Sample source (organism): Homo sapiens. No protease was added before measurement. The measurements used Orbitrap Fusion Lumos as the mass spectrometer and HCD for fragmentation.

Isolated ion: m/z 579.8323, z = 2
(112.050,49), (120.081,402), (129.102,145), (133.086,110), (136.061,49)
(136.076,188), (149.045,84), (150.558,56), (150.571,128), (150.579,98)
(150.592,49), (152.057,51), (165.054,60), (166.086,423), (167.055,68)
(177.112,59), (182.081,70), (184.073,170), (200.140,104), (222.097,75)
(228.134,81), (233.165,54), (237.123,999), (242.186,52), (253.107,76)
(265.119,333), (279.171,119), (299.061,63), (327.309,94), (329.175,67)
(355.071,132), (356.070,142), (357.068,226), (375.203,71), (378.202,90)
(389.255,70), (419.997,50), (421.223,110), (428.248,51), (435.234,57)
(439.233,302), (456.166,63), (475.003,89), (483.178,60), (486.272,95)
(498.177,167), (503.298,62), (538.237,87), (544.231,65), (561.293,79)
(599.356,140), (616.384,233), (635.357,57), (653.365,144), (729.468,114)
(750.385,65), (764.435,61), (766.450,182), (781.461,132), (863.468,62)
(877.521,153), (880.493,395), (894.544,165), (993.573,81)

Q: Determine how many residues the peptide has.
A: Residues: 9.

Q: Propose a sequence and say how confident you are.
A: {"TYIKFINLF": "almost certain"}

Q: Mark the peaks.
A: 120.08 = imm(F), 136.08 = imm(Y), 166.09 = y1, 200.14 = int IN-CO, 228.13 = int IN, 237.12 = a2, 242.19 = int IK, 265.12 = b2, 279.17 = y2, 375.20 = y3-H2O, 378.20 = b3, 389.26 = int IKF, 503.30 = int KFIN, 635.36 = b5-H2O, 653.37 = b5, 764.44 = y6-NH3, 766.45 = b6, 781.46 = y6, 863.47 = b7-NH3, 877.52 = y7-NH3, 880.49 = b7, 894.54 = y7, 993.57 = b8

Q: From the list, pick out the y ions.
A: y1, y2, y6 and y7.

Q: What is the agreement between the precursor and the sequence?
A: Expected m/z 579.8315; deviation +1.3 ppm.

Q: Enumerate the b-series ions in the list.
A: b2, b3, b5, b6, b7 and b8.